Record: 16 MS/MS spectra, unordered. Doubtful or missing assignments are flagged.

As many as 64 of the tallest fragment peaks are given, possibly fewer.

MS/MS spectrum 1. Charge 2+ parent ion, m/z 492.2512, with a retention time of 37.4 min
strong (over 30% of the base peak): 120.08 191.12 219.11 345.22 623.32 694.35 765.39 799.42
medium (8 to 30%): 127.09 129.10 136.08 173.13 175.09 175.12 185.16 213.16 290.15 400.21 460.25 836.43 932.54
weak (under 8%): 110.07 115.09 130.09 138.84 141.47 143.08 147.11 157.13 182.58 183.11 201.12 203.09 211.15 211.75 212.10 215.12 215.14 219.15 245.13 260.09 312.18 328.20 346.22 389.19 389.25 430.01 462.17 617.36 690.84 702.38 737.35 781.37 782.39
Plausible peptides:
  FAAAYN[Deamidated]LGR | high, 99%
Mods: deamidation on N6
Molecular formula: C45H66N12O13
Calculated mass: 982.4872 Da
Ions assigned: 765.39 -> y7 | 120.08 -> imm F | 191.12 -> a2 | 219.11 -> b2 | 623.32 -> y5 | 694.35 -> y6 | 345.22 -> y3 | 836.43 -> y8 | 290.15 -> b3 | 460.25 -> y4 | 175.12 -> y1 | 136.08 -> imm Y | 115.09 -> internal-AA-CO | 143.08 -> internal-AA | 328.20 -> y3-NH3 | 215.12 -> y2-NH3

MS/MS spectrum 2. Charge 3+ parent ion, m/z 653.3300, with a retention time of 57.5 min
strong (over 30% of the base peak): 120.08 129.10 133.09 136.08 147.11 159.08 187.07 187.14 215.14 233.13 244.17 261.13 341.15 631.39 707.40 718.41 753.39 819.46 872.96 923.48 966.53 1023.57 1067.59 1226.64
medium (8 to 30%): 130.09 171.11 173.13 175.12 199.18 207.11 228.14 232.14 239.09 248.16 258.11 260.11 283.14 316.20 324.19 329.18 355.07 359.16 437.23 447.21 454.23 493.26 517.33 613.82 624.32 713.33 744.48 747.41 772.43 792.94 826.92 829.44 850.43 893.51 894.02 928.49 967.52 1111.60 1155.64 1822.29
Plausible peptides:
  DAATIMQPYFTSNGLVTK picked at isotope +1 | fairly high, 90%
Mods: none
Molecular formula: C87H137N21O28S
Calculated mass: 1955.9663 Da
Ions assigned: 136.08 -> imm Y | 819.46 -> y8 | 187.07 -> b2 | 1226.64 -> y11 | 120.08 -> imm F | 966.53 -> y9 | 159.08 -> a2 | 341.15 -> b4-H2O | 129.10 -> y1-H2O | 718.41 -> y7 | 147.11 -> y1 | 258.11 -> b3 | 713.33 -> b7-H2O | 359.16 -> b4 | 454.23 -> b5-H2O | 613.82 -> y11^2+ | 130.09 -> y1-NH3 | 850.43 -> y15^2+ | 517.33 -> y5 | 248.16 -> y2

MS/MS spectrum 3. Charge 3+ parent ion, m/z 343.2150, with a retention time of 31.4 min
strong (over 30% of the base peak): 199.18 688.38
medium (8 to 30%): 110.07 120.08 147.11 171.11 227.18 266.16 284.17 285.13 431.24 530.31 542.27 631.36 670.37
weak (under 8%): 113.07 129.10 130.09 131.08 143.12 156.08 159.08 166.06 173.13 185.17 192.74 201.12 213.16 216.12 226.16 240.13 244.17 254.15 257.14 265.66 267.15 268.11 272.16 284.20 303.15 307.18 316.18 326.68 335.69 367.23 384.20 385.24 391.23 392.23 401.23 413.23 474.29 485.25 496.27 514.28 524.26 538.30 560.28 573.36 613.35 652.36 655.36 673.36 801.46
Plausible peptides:
  LLIGTVFHK | medium, 75%
  ILIGTVFHK | very low, 25%
Ions assigned, taking the likeliest candidate: 199.18 -> a2 | 688.38 -> y6 | 284.17 -> y2 | 227.18 -> b2 | 431.24 -> y3 | 670.37 -> y6-H2O | 120.08 -> imm F | 285.13 -> internal-FH | 110.07 -> imm H | 266.16 -> y2-H2O | 530.31 -> y4 | 631.36 -> y5 | 171.11 -> internal-IG | 147.11 -> y1 | 801.46 -> y7 | 401.23 -> y7^2+ | 392.23 -> y7-H2O^2+ | 335.69 -> y6-H2O^2+ | 129.10 -> y1-H2O | 130.09 -> y1-NH3 | 254.15 -> internal-IGT-H2O | 143.12 -> internal-IG-CO | 316.18 -> y5^2+ | 131.08 -> internal-GT-CO | 173.13 -> internal-TV-CO | 272.16 -> internal-IGT | 257.14 -> internal-FH-CO | 413.23 -> y3-H2O | 384.20 -> internal-VFH | 159.08 -> internal-GT | 307.18 -> y5-H2O^2+ | 216.12 -> y3^2+ | 265.66 -> y4^2+ | 201.12 -> internal-TV | 385.24 -> internal-LIGT | 485.25 -> internal-TVFH | 613.35 -> y5-H2O | 284.20 -> internal-LIG

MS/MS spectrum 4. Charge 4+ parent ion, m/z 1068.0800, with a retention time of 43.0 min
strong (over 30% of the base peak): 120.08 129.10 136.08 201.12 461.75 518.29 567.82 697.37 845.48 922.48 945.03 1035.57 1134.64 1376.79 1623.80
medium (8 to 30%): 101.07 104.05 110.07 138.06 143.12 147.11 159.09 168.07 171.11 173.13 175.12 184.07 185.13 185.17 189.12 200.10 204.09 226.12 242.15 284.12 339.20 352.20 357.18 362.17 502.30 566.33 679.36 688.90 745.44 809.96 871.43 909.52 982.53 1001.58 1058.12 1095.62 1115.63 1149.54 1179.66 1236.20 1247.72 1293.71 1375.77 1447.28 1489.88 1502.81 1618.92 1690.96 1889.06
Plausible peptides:
  TIHLTMPQLVLQGSYDLQDLLAQAELPAILHTELNLQK picked at isotope +1 | medium, 70%
  TIHLTMPQLVLQ[Deamidated]GSYDLQDLLAQAELPAILHTELNLQK | very low, 20%
Ions assigned, taking the likeliest candidate: 1376.79 -> y12 | 518.29 -> b9^2+ | 1134.64 -> b10 | 129.10 -> y1-H2O | 136.08 -> imm Y | 1035.57 -> b9 | 922.48 -> b8 | 945.03 -> y17^2+ | 845.48 -> y7 | 697.37 -> b6 | 567.82 -> b10^2+ | 461.75 -> b8^2+ | 1001.58 -> y18^2+ | 688.90 -> y12^2+ | 982.53 -> y8 | 679.36 -> b6-H2O | 1115.63 -> y20^2+ | 1447.28 -> y26^2+ | 1375.77 -> b12 | 101.07 -> imm Q | 226.12 -> internal-PQ | 1247.72 -> b11 | 242.15 -> internal-QL | 909.52 -> y16^2+ | 566.33 -> b5 | 147.11 -> y1 | 1095.62 -> y9 | 110.07 -> imm H | 352.20 -> b3 | 1236.20 -> y22^2+ | 1502.81 -> b14-NH3 | 1179.66 -> y21^2+ | 1293.71 -> y23^2+ | 1489.88 -> y13 | 1058.12 -> y19^2+ | 339.20 -> internal-PQL | 745.44 -> y13^2+ | 809.96 -> y14^2+ | 185.13 -> internal-LA | 104.05 -> imm M | 502.30 -> y4 | 200.10 -> internal-AQ | 357.18 -> internal-DLQ | 1889.06 -> y17 | 1618.92 -> y14

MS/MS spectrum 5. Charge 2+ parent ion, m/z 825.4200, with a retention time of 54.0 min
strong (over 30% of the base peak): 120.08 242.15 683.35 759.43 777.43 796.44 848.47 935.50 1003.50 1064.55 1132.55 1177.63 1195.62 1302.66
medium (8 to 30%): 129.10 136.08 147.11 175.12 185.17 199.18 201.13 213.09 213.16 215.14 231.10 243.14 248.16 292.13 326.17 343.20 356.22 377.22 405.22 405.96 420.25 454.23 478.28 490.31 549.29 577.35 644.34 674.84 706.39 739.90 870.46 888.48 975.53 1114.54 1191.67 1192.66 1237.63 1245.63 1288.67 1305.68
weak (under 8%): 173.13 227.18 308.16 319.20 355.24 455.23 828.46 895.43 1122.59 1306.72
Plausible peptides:
  ETLQLESAAEVGFVR picked at isotope +1 | fairly high, 90%
Mods: none
Molecular formula: C72H117N19O25
Calculated mass: 1647.8468 Da
Ions assigned: 1064.55 -> y10 | 935.50 -> y9 | 759.43 -> y7-H2O | 1177.63 -> y11 | 120.08 -> imm F | 777.43 -> y7 | 242.15 -> internal-LQ | 848.47 -> y8 | 243.14 -> internal-LE | 213.09 -> b2-H2O | 478.28 -> y4 | 454.23 -> b4-H2O | 175.12 -> y1 | 577.35 -> y5 | 326.17 -> b3-H2O | 1305.68 -> y12 | 706.39 -> y6 | 215.14 -> internal-TL | 343.20 -> internal-TLQ | 231.10 -> b2 | 1288.67 -> y12-NH3 | 644.34 -> y12-H2O^2+ | 355.24 -> internal-LQL
Looks chimeric with: LSFGLEDEPLETATK (2+), giving 147.11 -> y1 | 201.13 -> b2 | 248.16 -> y2 | 319.20 -> y3 | 405.22 -> b4 | 420.25 -> y4 | 549.29 -> y5 | 888.48 -> y8 | 1003.50 -> y9 | 1132.55 -> y10 | 1245.63 -> y11 | 1302.66 -> y12

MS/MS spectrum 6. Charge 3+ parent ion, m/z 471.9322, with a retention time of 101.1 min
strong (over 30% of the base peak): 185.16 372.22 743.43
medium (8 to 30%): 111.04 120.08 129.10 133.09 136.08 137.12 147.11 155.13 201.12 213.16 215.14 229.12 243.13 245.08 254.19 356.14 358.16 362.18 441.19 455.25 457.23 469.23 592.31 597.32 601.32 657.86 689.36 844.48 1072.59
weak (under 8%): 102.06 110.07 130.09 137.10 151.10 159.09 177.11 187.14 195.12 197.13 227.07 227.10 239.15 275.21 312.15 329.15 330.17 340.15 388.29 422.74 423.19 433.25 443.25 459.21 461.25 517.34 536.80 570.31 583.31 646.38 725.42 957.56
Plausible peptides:
  VLEN[Deamidated]LTPEELKK | high, 99%
Mods: deamidation on N4
Molecular formula: C63H108N14O22
Calculated mass: 1412.7763 Da
Ions assigned: 743.43 -> y6 | 185.16 -> a2 | 372.22 -> y6^2+ | 213.16 -> b2 | 358.16 -> internal-LEN[Deamidated] | 844.48 -> y7 | 215.14 -> internal-LT | 592.31 -> y10-H2O^2+ | 245.08 -> internal-EN[Deamidated] | 129.10 -> y1-H2O | 147.11 -> y1 | 1072.59 -> y9 | 243.13 -> internal-LE | 201.12 -> internal-N[Deamidated]L-CO | 601.32 -> y10^2+ | 469.23 -> internal-PEEL | 597.32 -> internal-PEELK | 457.23 -> b4 | 229.12 -> internal-N[Deamidated]L | 657.86 -> y11^2+ | 356.14 -> internal-PEE | 957.56 -> y8 | 130.09 -> y1-NH3 | 340.15 -> internal-LEN[Deamidated]-H2O | 275.21 -> y2 | 517.34 -> y4 | 312.15 -> internal-N[Deamidated]LT-H2O | 102.06 -> imm E | 646.38 -> y5 | 536.80 -> y9^2+ | 330.17 -> internal-N[Deamidated]LT | 227.10 -> internal-PE | 388.29 -> y3 | 197.13 -> internal-LT-H2O | 570.31 -> b5 | 422.74 -> y7^2+ | 459.21 -> internal-EN[Deamidated]LT | 227.07 -> internal-EN[Deamidated]-H2O | 725.42 -> y6-H2O | 187.14 -> internal-LT-CO

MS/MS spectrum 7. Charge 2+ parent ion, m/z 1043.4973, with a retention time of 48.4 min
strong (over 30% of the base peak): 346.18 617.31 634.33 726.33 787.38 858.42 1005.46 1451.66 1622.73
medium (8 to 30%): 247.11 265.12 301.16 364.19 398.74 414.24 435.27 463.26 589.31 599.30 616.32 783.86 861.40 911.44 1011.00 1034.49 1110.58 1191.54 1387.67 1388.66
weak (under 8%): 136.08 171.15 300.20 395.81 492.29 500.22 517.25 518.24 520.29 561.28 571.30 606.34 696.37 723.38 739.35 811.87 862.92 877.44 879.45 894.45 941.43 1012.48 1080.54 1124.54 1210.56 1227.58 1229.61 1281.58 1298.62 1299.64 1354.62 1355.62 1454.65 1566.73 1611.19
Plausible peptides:
  YTVVGNPYWMAPEM[Oxidation]LNGK | low, 60%
  YTVVGNPYWM[Oxidation]APEMLNGK | very low, 30%
Ions assigned, taking the likeliest candidate: 346.18 -> b3-H2O | 787.38 -> y7-NH3 | 858.42 -> y8-NH3 | 617.31 -> b6-NH3 | 634.33 -> b6 | 364.19 -> b3 | 616.32 -> b6-H2O | 463.26 -> b4 | 301.16 -> y3-NH3 | 911.44 -> y16^2+ | 247.11 -> b2-H2O | 1034.49 -> prec-H2O^2+ | 265.12 -> b2 | 414.24 -> y4-NH3 | 783.86 -> y13^2+ | 1566.73 -> y13 | 561.28 -> y5-NH3 | 1355.62 -> y11 | 894.45 -> b8 | 1080.54 -> b9 | 879.45 -> y16-CH4SO^2+ | 606.34 -> a6 | 136.08 -> imm Y | 520.29 -> b5 | 300.20 -> internal-TVV

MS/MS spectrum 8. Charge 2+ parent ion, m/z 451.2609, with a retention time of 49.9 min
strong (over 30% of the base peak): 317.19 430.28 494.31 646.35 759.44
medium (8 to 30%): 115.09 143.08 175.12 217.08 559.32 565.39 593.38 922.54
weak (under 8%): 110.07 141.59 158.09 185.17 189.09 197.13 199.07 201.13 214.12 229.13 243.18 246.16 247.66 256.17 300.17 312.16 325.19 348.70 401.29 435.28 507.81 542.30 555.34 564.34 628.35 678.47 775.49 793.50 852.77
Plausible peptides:
  [Carbamyl]-VLSELAAR | high, 99%
Mods: carbamylation on the N-terminus
Molecular formula: C38H68N12O13
Calculated mass: 900.5029 Da
Ions assigned: 646.35 -> y6 | 317.19 -> y3 | 430.28 -> y4 | 759.44 -> y7 | 559.32 -> y5 | 115.09 -> a1 | 175.12 -> y1 | 143.08 -> b1 | 217.08 -> internal-SE | 246.16 -> y2 | 628.35 -> y6-H2O | 256.17 -> b2 | 300.17 -> y3-NH3 | 189.09 -> internal-SE-CO | 325.19 -> b3-H2O | 199.07 -> internal-SE-H2O | 542.30 -> y5-NH3 | 229.13 -> y2-NH3 | 158.09 -> y1-NH3 | 201.13 -> internal-LS

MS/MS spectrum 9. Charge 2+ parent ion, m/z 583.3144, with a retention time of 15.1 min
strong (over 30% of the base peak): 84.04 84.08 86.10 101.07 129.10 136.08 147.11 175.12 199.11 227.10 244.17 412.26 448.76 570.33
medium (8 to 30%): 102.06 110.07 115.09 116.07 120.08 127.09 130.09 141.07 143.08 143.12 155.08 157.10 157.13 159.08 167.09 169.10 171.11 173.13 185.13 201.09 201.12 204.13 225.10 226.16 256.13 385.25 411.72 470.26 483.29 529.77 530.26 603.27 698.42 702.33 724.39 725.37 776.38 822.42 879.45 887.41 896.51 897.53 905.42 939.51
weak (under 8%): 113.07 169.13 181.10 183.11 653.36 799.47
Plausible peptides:
  [Carbamyl]-PEPTKSAPAPK | high, 99%
Mods: carbamylation on the N-terminus
Molecular formula: C51H84N14O17
Calculated mass: 1164.6139 Da
Ions assigned: 129.10 -> y1-H2O | 244.17 -> y2 | 84.08 -> imm K-NH3 | 84.04 -> imm E-H2O | 147.11 -> y1 | 448.76 -> y9^2+ | 412.26 -> y4 | 570.33 -> y6 | 896.51 -> y9 | 130.09 -> y1-NH3 | 102.06 -> imm E | 226.16 -> y2-H2O | 698.42 -> y7 | 141.07 -> b1 | 256.13 -> internal-SAP | 483.29 -> y5 | 799.47 -> y8 | 113.07 -> a1

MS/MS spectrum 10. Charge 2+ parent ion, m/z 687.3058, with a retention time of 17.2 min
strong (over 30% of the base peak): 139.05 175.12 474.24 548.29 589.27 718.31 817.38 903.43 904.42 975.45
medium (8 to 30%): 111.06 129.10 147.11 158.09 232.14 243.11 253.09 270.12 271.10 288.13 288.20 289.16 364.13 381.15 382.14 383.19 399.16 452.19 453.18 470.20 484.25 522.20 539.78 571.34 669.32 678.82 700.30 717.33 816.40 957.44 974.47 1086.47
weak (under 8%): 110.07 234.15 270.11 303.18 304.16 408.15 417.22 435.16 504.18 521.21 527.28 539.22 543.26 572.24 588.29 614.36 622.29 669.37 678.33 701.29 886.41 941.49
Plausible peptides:
  [Carbamyl]-GGNQASVENGNAGR | fairly high, 90%
Mods: carbamylation on the N-terminus
Molecular formula: C51H84N22O23
Calculated mass: 1372.6080 Da
Ions assigned: 474.24 -> y5 | 175.12 -> y1 | 903.43 -> y9 | 717.33 -> y7 | 243.11 -> internal-GNA | 974.47 -> y10 | 700.30 -> y7-NH3 | 232.14 -> y2 | 957.44 -> y10-NH3 | 816.40 -> y8 | 158.09 -> y1-NH3 | 417.22 -> y4 | 886.41 -> y9-NH3 | 588.29 -> y6 | 303.18 -> y3

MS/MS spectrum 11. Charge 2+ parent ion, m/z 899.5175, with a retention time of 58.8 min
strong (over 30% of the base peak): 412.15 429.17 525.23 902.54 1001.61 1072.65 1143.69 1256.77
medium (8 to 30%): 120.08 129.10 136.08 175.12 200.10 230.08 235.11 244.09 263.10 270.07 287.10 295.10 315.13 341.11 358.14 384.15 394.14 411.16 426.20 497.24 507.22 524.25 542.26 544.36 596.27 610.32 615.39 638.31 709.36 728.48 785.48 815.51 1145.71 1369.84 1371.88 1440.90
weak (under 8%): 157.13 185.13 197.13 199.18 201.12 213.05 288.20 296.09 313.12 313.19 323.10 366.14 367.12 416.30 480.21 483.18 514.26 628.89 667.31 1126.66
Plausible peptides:
  NDGAAILAAVSSIAQKIR | high, 99%
Mods: none
Molecular formula: C77H136N24O25
Calculated mass: 1797.0108 Da
Ions assigned: 1143.69 -> y11 | 1256.77 -> y12 | 902.54 -> y8 | 1072.65 -> y10 | 1001.61 -> y9 | 429.17 -> b5 | 525.23 -> b6-NH3 | 412.15 -> b5-NH3 | 358.14 -> b4 | 230.08 -> b2 | 815.51 -> y7 | 287.10 -> b3 | 1369.84 -> y13 | 615.39 -> y5 | 341.11 -> b4-NH3 | 638.31 -> b7-NH3 | 244.09 -> internal-DGA | 1440.90 -> y14 | 315.13 -> internal-DGAA | 175.12 -> y1 | 200.10 -> internal-AQ | 709.36 -> b8-NH3 | 542.26 -> b6 | 411.16 -> b5-H2O | 728.48 -> y6 | 524.25 -> b6-H2O | 270.07 -> b3-NH3 | 544.36 -> y4 | 157.13 -> internal-AI-CO | 514.26 -> a6 | 213.05 -> b2-NH3 | 416.30 -> y3 | 1126.66 -> y11-NH3 | 288.20 -> y2 | 628.89 -> y12^2+ | 313.19 -> internal-IAQ | 185.13 -> internal-AI | 201.12 -> internal-SI

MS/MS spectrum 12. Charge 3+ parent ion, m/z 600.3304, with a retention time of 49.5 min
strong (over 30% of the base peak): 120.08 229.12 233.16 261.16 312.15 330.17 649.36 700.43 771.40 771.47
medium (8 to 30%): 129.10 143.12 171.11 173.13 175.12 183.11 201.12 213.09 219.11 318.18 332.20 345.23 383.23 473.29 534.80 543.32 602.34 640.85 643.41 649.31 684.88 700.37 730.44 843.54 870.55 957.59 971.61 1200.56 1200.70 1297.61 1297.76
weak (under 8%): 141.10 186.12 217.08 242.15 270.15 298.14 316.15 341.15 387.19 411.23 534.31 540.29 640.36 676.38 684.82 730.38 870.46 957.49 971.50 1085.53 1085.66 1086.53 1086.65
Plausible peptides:
  LFAVAPN[Deamidated]QNLKEQGLR | very low, 35%
  LFAVAPNQN[Deamidated]LKEQGLR | very low, 30%
  LFAVAPNQ[Deamidated]NLKEQGLR | very low, 20%
Ions assigned, taking the likeliest candidate: 233.16 -> a2 | 261.16 -> b2 | 120.08 -> imm F | 332.20 -> b3 | 175.12 -> y1 | 543.32 -> y9^2+ | 473.29 -> y4 | 345.23 -> y3 | 318.18 -> internal-FAV | 341.15 -> internal-PN[Deamidated]Q | 242.15 -> internal-AVA

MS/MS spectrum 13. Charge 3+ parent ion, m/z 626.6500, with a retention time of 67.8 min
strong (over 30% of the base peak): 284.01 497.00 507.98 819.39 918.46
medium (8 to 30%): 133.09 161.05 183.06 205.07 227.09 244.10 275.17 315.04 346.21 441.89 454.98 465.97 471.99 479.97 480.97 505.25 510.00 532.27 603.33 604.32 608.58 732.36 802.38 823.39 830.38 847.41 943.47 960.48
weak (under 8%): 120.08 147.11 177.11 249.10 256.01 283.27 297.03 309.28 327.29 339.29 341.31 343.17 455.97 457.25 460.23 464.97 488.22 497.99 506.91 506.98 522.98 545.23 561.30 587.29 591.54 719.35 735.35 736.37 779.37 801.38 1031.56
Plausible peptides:
  FGSNVVDQLVSEEQAQK | high, 99%
Mods: none
Molecular formula: C80H128N22O30
Calculated mass: 1876.9167 Da
Ions assigned: 819.39 -> y7 | 918.46 -> y8 | 847.41 -> b8 | 604.32 -> b6 | 505.25 -> b5 | 346.21 -> y3 | 830.38 -> b8-NH3 | 732.36 -> y6 | 960.48 -> b9 | 943.47 -> b9-NH3 | 275.17 -> y2 | 587.29 -> b6-NH3 | 1031.56 -> y9 | 457.25 -> y4-NH3 | 147.11 -> y1 | 488.22 -> b5-NH3 | 719.35 -> b7 | 120.08 -> imm F | 343.17 -> internal-VDQ | 801.38 -> y7-H2O

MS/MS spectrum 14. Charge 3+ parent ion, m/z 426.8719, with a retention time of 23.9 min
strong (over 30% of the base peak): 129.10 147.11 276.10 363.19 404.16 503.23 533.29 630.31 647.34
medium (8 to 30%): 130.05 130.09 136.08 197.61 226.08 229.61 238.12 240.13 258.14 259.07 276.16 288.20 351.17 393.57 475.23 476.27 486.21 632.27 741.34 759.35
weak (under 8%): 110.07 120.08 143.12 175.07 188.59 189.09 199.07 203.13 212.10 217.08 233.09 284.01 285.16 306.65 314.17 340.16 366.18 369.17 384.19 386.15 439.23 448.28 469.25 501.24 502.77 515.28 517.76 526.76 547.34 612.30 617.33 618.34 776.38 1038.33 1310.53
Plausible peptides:
  M[Oxidation]QQVENGLSEK | high, 99%
Mods: oxidation on M1
Molecular formula: C51H87N15O21S
Calculated mass: 1277.5922 Da
Ions assigned: 363.19 -> y3 | 404.16 -> b3 | 503.23 -> b4 | 647.34 -> y6 | 276.10 -> b2 | 129.10 -> y1-H2O | 533.29 -> y5 | 147.11 -> y1 | 630.31 -> y6-NH3 | 759.35 -> y7-NH3 | 258.14 -> y2-H2O | 276.16 -> y2 | 130.09 -> y1-NH3 | 259.07 -> b2-NH3 | 475.23 -> a4 | 632.27 -> b5 | 486.21 -> b4-NH3 | 476.27 -> y4 | 340.16 -> b3-CH4SO | 217.08 -> internal-SE | 189.09 -> internal-SE-CO | 386.15 -> b3-H2O | 285.16 -> internal-NGL | 776.38 -> y7 | 212.10 -> b2-CH4SO | 515.28 -> y5-H2O | 199.07 -> internal-SE-H2O | 439.23 -> b4-CH4SO

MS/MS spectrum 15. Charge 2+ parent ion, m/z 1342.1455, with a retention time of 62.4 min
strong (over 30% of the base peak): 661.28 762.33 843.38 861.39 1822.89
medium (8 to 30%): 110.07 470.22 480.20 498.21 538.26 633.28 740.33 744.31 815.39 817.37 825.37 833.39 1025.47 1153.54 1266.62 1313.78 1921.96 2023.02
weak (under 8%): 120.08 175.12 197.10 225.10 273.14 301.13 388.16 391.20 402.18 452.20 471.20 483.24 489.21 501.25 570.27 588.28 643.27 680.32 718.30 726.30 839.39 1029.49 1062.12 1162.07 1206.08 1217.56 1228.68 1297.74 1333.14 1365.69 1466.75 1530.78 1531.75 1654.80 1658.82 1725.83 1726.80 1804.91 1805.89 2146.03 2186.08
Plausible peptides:
  SWSHYTVPAGMTVIQWVSDFSER | high, 99%
Mods: none
Molecular formula: C122H175N31O36S
Calculated mass: 2682.2537 Da
Ions assigned: 1822.89 -> y16 | 843.38 -> b7-H2O | 861.39 -> b7 | 661.28 -> b5 | 762.33 -> b6 | 744.31 -> b6-H2O | 498.21 -> b4 | 538.26 -> y4 | 633.28 -> a5 | 740.33 -> y6 | 2023.02 -> y18 | 1153.54 -> y9 | 470.22 -> a4 | 833.39 -> a7 | 1025.47 -> y8 | 1921.96 -> y17 | 110.07 -> imm H | 480.20 -> b4-H2O | 1266.62 -> y10 | 839.39 -> y7 | 1654.80 -> y14 | 301.13 -> internal-HY | 1333.14 -> prec-H2O^2+ | 2186.08 -> y19 | 225.10 -> internal-SH | 1162.07 -> y20^2+ | 175.12 -> y1 | 388.16 -> internal-SHY | 1466.75 -> y12 | 643.27 -> b5-H2O | 197.10 -> internal-SH-CO | 1805.89 -> y16-NH3 | 1365.69 -> y11 | 489.21 -> internal-SHYT | 1217.56 -> b11 | 273.14 -> internal-HY-CO | 1725.83 -> y15 | 2146.03 -> b19 | 1029.49 -> b9 | 501.25 -> internal-HYTV | 402.18 -> internal-HYT | 391.20 -> y3 | 1804.91 -> y16-H2O | 120.08 -> imm F | 1658.82 -> b15

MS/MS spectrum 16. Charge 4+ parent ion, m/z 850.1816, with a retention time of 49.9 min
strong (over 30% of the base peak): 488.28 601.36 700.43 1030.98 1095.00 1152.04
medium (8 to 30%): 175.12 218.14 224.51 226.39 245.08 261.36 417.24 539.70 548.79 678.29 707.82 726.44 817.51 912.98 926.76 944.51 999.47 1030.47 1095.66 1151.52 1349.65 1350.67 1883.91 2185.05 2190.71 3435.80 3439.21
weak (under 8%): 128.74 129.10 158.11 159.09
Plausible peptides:
  IKEELIAQGLLESEDRPAEDSEDEVLAELR picked at isotope +1 | fairly high, 90%
Mods: none
Molecular formula: C144H238N38O56
Calculated mass: 3395.6944 Da
Ions assigned: 601.36 -> y5 | 488.28 -> y4 | 1095.00 -> y19^2+ | 700.43 -> y6 | 1151.52 -> y20^2+ | 726.44 -> b6 | 1030.47 -> y18^2+ | 912.98 -> b16^2+ | 245.08 -> internal-ED | 944.51 -> y8 | 417.24 -> y3 | 175.12 -> y1

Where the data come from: The specimen is from Homo sapiens. The digest was prepared with trypsin. Fragmentation: HCD.